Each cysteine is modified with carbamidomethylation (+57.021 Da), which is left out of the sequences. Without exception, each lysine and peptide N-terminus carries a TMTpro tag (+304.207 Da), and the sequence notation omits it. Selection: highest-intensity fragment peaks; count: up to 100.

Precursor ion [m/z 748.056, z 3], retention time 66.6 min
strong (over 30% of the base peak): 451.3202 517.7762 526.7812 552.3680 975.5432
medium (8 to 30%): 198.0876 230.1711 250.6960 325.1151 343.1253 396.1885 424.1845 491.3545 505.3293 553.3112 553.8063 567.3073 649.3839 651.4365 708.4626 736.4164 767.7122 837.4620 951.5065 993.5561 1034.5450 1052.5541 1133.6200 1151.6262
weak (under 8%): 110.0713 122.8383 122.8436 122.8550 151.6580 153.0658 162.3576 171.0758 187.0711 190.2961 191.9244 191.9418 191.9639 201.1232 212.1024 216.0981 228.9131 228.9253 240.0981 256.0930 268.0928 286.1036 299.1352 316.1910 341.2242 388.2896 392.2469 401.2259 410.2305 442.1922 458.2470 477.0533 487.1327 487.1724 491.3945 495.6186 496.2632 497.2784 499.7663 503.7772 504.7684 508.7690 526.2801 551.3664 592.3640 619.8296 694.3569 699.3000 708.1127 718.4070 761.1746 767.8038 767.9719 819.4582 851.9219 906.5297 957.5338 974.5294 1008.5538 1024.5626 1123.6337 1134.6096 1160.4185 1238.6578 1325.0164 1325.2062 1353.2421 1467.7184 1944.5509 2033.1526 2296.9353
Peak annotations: 552.3680 (y_2), 451.3202 (y_1), 708.4626 (y_4), 951.5065 (b_7), 1052.5541 (b_8), 736.4164 (b_5), 1034.5450 (b_8-H2O), 837.4620 (b_6), 651.4365 (y_3), 649.3839 (b_4), 1151.6262 (b_9), 993.5561 (y_7-H3PO4), 505.3293 (b_2), 1133.6200 (b_9-H2O), 198.0876 (int(TN-H2O)), 592.3640 (b_3), 819.4582 (b_6-H2O), 216.0981 (int(TN)), 718.4070 (b_5-H2O), 392.2469 (b_1), 906.5297 (y_6-H3PO4), 1024.5626 (a_8), 1238.6578 (b_10), 201.1232 (int(LS)), 497.2784 (y_7-H3PO4++), 1123.6337 (a_9), 187.0711 (int(EG))
Sequences that fit:
- SLSGSTNTVSS(+79.97)EGVTK | 99%
Share of listed intensity explained: 47%
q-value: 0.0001
Protein: Syntaxin-binding protein 5-like (Stxbp5l, Q5DQR4)
Neutral mass: 2241.146 Da

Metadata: Sample species: Mus musculus. Enzyme used for proteolysis: trypsin. The fragmentation method was HCD, and the measurements were made on Orbitrap Fusion.